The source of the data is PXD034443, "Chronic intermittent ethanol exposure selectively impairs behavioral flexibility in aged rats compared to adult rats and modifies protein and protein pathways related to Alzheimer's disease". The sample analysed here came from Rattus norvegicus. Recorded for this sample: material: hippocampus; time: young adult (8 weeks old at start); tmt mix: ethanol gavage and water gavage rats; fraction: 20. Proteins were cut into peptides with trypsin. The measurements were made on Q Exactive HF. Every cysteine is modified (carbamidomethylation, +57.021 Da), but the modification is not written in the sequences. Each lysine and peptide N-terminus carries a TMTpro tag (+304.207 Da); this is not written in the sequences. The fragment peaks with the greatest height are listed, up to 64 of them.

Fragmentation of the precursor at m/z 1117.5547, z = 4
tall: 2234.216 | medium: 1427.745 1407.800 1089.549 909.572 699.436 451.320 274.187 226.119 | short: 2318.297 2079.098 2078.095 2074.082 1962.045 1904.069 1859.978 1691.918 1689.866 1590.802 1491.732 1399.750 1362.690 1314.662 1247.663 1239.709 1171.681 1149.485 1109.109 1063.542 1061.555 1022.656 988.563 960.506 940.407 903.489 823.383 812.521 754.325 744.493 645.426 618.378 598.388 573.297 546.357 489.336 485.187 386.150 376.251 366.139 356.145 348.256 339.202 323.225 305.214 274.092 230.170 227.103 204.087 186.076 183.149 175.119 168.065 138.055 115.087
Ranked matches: {"ALEGGGGGGEPQLPEEEPTAWFGGSSEEPAGCLPITFK": "90%"}
Precursor error: +0.5 ppm | Explained intensity: 40% | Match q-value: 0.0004
Peak annotations: {"b10": 1089.549, "y5": 909.572, "b13": 1427.745, "y3": 699.436, "y10": 1407.800, "y1": 451.320, "PAG internal": 226.119, "b12": 1314.662, "y2": 598.388, "b9": 960.506, "PEEE internal": 485.187, "b1": 376.251, "a10": 1061.555, "b8": 903.489, "b3": 618.378, "y6": 1022.656, "y8": 1239.709, "PQL internal": 339.202, "PEE internal": 356.145, "y4": 812.521, "tag ion": 305.214, "a13": 1399.750, "PAGC internal": 386.150, "b2": 489.336, "a1": 348.256}